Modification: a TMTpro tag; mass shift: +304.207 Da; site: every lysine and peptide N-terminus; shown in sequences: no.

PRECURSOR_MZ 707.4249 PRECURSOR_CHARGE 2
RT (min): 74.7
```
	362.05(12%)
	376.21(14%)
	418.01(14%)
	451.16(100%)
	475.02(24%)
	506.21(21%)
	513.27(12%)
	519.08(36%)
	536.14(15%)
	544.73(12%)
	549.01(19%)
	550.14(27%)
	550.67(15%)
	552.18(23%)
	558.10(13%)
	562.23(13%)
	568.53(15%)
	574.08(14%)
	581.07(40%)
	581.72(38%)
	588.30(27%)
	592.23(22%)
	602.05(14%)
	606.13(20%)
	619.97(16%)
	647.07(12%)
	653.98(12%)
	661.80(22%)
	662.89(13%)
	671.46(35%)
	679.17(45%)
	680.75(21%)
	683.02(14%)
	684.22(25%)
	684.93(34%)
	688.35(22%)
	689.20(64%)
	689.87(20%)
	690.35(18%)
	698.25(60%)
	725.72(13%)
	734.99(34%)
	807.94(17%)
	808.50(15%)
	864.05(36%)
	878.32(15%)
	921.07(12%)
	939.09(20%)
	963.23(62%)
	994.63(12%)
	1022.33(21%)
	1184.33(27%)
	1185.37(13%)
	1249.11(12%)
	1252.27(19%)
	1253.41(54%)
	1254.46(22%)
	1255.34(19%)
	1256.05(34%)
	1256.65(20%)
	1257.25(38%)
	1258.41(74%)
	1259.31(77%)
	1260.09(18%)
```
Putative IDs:
- STLEEVK	95%
Chemical formula: C50[13C]14H110N10[15N]4O20
Mass error: -1.4 ppm
Backbone bonds with an ion: 5 of 6
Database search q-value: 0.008
Observed mass: 1412.835 Da
Residues the ladder does not order: T2-L3
Annotation: 451.16 is y1; 550.14 is y2; 679.17 is y3; 1022.33 is y6; 606.13 is b3; 734.99 is b4; 864.05 is b5; 963.23 is b6; 475.02 is b2-H2O; 698.25 is parent-H2O++

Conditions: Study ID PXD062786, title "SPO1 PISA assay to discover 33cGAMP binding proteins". This one is from Bacillus phage SPO1. The protease here was trypsin. Which instrument and fragmentation? Orbitrap Eclipse and CID. Low-resolution MS/MS; allow 0.5 m/z on fragment masses.